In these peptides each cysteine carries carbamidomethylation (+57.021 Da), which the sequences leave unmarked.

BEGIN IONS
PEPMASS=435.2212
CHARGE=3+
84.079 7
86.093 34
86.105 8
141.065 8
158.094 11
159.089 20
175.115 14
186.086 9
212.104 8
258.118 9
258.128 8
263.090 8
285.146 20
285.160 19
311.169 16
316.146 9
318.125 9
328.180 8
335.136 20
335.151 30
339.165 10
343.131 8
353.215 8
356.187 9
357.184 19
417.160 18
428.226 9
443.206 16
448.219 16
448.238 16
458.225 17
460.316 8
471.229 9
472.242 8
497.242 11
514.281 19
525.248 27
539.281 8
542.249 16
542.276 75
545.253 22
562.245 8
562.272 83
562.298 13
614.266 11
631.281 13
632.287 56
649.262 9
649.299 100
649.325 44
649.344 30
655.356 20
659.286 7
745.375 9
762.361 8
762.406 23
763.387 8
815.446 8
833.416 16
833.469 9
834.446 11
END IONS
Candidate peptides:
- NAVWALSNLCR, probability 0.99
Mods: only the fixed ones | Chemical formula: C56H90N18O16S | Precursor mass error: -6.5 ppm | Share of listed intensity explained: 50% | Measured neutral mass: 1302.642 Da
Annotated peaks:
158.094: a2
186.086: b2
285.160: b3
318.125: y2-NH3
335.151: y2
448.238: y3
471.229: b4
514.281: a5
525.248: b5-NH3
542.276: b5
545.253: y4-NH3
562.272: y4
632.287: y5-NH3
649.299: y5
655.356: b6
745.375: y6-NH3
762.406: y6
833.416: y7

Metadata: Species of origin: Homo sapiens. The proteins were cleaved with trypsin. MS instrument: TripleTOF 5600.